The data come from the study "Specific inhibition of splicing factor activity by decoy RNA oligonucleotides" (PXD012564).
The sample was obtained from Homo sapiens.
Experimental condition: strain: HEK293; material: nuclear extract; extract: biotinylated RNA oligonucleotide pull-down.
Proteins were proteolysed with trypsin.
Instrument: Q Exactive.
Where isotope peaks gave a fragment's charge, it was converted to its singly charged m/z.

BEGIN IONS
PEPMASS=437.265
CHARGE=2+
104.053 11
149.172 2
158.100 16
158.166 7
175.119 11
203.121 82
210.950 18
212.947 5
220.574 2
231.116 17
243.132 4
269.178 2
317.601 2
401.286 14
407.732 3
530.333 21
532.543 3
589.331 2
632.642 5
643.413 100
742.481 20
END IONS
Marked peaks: 175.119 -> y1 +R, 401.286 -> y3 +II, 530.333 -> y4 +E, 643.413 -> y5 +L, 742.481 -> y6 +V, 231.116 -> b2 +MV, 203.121 -> a2, 243.132 -> int LE, 104.053 -> Imm-M
Assignment: MVLEIIR
Reliability: tentative, 60%
Not ruled out: MVLELIR (tentative, 40%)